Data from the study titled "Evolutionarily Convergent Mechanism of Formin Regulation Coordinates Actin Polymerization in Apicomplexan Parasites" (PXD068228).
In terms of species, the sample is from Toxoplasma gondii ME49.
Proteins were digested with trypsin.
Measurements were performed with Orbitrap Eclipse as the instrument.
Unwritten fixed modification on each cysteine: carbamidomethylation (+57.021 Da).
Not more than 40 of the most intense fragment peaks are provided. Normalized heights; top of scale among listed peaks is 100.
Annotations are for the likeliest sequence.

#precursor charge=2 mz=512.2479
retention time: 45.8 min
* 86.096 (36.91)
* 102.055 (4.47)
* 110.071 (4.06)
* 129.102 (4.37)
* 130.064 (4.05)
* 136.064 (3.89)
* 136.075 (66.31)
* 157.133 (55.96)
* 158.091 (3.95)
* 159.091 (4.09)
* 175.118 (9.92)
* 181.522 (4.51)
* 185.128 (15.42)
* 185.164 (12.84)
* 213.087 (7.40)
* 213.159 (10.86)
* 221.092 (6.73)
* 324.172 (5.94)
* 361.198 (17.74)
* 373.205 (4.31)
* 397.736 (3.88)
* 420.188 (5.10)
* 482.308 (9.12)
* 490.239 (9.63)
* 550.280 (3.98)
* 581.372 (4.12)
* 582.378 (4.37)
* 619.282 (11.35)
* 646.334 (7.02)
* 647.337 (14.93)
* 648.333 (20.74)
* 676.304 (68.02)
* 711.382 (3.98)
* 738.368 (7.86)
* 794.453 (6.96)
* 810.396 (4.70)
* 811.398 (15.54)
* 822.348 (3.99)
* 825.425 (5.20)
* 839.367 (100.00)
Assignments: y6 839.367, y5 676.304, Y immonium 136.075, a2 157.133, L/I immonium 86.096, y2 361.198, b2 185.128, y4 619.282, y1 175.118, y3 490.239, YG internal 221.092, y6++ 420.188, E immonium 102.055, W immonium 159.091, y6-NH3 822.348, y1-NH3 158.091
Likeliest peptide: ALYGEEWR
Confidence in the match: 99%
Modified residues: none
Elemental formula: C47H66N12O14
Intensity explained: 71%
Cleavages seen: 6 of 7
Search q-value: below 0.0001
Taxon: Toxoplasma gondii
Precursor neutral mass: 1022.481 Da